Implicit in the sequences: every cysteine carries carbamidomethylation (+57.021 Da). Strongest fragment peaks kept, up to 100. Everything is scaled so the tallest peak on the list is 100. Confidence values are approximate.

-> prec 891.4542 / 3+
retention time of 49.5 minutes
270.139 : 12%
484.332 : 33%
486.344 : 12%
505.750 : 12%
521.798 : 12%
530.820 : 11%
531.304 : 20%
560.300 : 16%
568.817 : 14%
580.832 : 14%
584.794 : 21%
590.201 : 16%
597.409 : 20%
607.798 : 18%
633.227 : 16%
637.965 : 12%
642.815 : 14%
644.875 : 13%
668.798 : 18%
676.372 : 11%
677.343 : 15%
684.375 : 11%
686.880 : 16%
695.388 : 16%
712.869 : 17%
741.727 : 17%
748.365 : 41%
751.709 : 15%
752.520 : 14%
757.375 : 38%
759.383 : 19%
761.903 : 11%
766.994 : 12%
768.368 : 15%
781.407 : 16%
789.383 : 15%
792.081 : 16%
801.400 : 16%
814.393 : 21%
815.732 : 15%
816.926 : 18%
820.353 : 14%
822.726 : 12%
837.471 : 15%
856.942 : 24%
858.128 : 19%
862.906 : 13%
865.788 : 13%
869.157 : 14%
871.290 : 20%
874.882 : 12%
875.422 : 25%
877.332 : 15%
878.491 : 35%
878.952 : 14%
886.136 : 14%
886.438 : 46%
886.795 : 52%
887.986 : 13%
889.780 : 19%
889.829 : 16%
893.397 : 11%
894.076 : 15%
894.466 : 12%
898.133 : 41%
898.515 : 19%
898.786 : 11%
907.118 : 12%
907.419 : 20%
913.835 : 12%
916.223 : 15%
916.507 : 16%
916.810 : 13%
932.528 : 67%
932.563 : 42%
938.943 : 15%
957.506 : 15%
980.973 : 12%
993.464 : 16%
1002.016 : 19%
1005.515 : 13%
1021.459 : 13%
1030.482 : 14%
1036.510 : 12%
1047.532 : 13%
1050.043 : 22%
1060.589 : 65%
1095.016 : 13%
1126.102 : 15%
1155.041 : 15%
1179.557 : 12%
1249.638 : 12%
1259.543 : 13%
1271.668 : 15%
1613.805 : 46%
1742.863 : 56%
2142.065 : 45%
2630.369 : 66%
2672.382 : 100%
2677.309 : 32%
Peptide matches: {"KAGDSTPEELANATQVQGDYLPIVR": "strong, 90%"}
Mass error: -1.7 ppm | Matched intensity: 21% | Order not fixed by the main ion series: K1-A13, T14-Q15, G18-Y20, P22-V24
Fragment annotation: y4 = 484.33 | b10-H2O^2+ = 505.75 | y9-H2O^2+ = 521.80 | y5 = 597.41 | b13^2+ = 642.82 | b15-H2O^2+ = 748.37 | b15^2+ = 757.38 | b8-H2O = 768.37 | y8 = 932.53 | y9 = 1060.59 | b21^2+ = 1095.02 | b24^2+ = 1249.64 | prec = 2672.38

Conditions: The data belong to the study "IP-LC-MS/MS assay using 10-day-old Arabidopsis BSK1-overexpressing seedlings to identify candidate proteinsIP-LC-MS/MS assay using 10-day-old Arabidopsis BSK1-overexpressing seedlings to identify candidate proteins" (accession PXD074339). Sample source (organism): Arabidopsis thaliana. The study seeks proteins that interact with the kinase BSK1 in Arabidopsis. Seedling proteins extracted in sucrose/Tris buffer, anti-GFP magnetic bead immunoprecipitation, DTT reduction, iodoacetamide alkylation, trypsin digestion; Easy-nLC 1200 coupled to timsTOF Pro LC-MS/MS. The sample: material: seedlings; time: 10 days; extract: anti-GFP immunoprecipitation. Protease used: trypsin. Acquired on timsTOF Pro with CID.